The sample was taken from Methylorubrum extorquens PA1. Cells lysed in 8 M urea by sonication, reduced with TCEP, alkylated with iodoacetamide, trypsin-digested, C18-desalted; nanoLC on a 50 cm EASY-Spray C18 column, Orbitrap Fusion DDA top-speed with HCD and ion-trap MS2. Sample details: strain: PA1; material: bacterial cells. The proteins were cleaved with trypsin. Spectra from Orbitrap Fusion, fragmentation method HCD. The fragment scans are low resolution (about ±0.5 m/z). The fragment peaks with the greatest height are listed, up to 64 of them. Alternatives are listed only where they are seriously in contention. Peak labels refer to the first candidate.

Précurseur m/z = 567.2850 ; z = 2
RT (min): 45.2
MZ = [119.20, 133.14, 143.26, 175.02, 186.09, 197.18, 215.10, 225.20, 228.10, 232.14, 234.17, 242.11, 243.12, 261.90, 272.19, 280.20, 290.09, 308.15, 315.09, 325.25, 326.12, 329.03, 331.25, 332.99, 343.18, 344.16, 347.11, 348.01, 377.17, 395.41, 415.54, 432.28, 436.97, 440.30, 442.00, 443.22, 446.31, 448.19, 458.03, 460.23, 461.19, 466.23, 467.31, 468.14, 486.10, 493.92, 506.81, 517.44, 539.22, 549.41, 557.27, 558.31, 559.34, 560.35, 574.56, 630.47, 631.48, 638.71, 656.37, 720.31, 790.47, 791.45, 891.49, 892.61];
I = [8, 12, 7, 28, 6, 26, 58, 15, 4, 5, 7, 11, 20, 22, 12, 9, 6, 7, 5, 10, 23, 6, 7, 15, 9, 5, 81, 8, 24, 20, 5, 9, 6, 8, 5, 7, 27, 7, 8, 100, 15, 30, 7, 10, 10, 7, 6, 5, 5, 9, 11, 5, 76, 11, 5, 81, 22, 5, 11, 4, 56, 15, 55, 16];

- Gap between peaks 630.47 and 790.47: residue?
  Spacing 160.00 -> cysteine (C) with carbamidomethylation, residue mass 160.03.

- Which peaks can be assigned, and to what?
  175.02 is y1 +R, 290.09 is y2 +D, 347.11 is y3 +G, 460.23 is y4 +L, 559.34 is y5 +V, 280.20 is y5++, 630.47 is y6 +A, 790.47 is y7 +C(+57.02), 891.49 is y8 +T, 446.31 is y8++, 243.12 is b2 +EL, 272.19 is y2-H2O, 443.22 is y4-NH3, 225.20 is b2-H2O, 326.12 is b3-H2O, 486.10 is b4-H2O, 557.27 is b5-H2O, 656.37 is b6-H2O, 215.10 is a2, 461.19 is y4 isotope, 560.35 is y5 isotope, 631.48 is y6 isotope, 791.45 is y7 isotope, 892.61 is y8 isotope

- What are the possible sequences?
  ELTC(+57.02)AVLGDR
Posterior probability: 99%
Other possibilities: none close

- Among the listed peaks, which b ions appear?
  b2.

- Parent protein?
  D-alanine--D-alanine ligase (ddl, A9VWV8), residues 180 to 189.

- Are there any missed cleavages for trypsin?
  Missed sites: 0.

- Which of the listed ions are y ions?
  y1, y2, y3, y4, y5, y6, y7 and y8.